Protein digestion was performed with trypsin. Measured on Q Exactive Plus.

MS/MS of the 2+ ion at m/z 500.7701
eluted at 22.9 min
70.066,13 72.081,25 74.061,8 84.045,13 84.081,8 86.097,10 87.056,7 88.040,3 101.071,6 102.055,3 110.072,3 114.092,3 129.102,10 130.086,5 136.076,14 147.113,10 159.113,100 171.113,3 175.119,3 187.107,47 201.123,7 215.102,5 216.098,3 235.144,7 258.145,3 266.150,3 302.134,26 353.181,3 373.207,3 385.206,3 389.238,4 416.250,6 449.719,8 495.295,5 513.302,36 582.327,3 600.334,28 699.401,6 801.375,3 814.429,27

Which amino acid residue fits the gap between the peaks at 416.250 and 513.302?
Taking the difference yields 97.052, in agreement with proline (P), residue mass 97.053.

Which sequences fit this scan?
SVDVSPPATK
Probability correct: 99%

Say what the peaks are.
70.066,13 [P immonium] 72.081,25 [V immonium] 74.061,8 [T immonium] 84.045,13 [?] 84.081,8 [K-NH3 immonium] 86.097,10 [?] 87.056,7 [?] 88.040,3 [D immonium] 101.071,6 [?] 102.055,3 [?] 110.072,3 [?] 114.092,3 [?] 129.102,10 [y1-H2O] 130.086,5 [y1-NH3] 136.076,14 [?] 147.113,10 [y1] 159.113,100 [a2] 171.113,3 [?] 175.119,3 [?] 187.107,47 [b2] 201.123,7 [?] 215.102,5 [internal VD] 216.098,3 [?] 235.144,7 [?] 258.145,3 [?] 266.150,3 [internal PPA] 302.134,26 [b3] 353.181,3 [internal SPPA] 373.207,3 [?] 385.206,3 [?] 389.238,4 [?] 416.250,6 [y4] 449.719,8 [?] 495.295,5 [y5-H2O] 513.302,36 [y5] 582.327,3 [y6-H2O] 600.334,28 [y6] 699.401,6 [y7] 801.375,3 [?] 814.429,27 [y8]

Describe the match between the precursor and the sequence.
The calculated m/z comes out at 500.7691, for an error of +2.0 ppm.

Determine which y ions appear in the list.
y1, y4, y5, y6, y7 and y8.

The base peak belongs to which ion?
m/z 159.113 = a2; the first 2 residues (SV), charge 1+, minus CO.

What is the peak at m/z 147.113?
Peak m/z 147.113 -> y1: the last residue (K), charge 1+.